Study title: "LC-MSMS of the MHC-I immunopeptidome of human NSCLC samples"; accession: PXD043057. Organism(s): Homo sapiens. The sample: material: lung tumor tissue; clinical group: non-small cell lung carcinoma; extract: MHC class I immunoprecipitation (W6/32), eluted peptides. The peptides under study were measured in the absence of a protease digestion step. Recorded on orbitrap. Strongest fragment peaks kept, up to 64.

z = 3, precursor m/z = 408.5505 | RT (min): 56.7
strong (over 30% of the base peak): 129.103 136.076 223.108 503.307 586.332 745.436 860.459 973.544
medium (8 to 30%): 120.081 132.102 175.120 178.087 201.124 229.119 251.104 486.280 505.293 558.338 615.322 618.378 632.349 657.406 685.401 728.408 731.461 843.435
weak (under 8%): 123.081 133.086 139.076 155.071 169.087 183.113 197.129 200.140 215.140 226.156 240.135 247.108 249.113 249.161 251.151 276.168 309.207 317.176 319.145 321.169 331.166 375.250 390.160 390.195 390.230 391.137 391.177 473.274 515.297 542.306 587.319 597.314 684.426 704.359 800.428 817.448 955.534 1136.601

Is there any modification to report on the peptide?
No, there is none to report.

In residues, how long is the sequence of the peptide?
10 residues long.

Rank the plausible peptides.
* SYIDIEARTR: 0.99

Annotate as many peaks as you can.
immonium Y 136.076
y(1) 175.120
internal ID-28 201.124
a(2) 223.108
internal ID 229.119
b(2) 251.104
y(2) 276.168
y(4)-17 486.280
y(4) 503.307
y(5)-17 615.322
y(5) 632.349
y(6)-17 728.408
y(6) 745.436
y(7)-17 843.435
y(7) 860.459
y(8)-18 955.534
y(8) 973.544
y(9) 1136.601

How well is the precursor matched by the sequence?
The theoretical value, m/z 408.5508, yields a relative error of -0.8 ppm.

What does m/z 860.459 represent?
m/z 860.459 is y(7): the last 7 residues (DIEARTR), charge 1+.

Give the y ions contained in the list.
y1, y2, y4, y5, y6, y7, y8 and y9.